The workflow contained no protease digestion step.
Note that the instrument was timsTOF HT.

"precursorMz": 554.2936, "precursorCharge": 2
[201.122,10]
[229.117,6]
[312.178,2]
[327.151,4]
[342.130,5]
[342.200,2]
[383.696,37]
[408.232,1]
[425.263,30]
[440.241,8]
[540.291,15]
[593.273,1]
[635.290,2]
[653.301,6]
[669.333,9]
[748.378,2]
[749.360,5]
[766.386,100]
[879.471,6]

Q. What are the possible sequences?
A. DIIPEDHRL - 99%

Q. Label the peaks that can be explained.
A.
- 425.26: y3
- 540.29: y4
- 669.33: y5
- 766.39: y6
- 383.70: y6^2+
- 879.47: y7
- 440.24: y7^2+
- 229.12: b2
- 342.20: b3
- 408.23: y3-NH3
- 748.38: y6-H2O
- 749.36: y6-NH3
- 201.12: a2
- 342.13: int PED
- 635.29: int PEDHR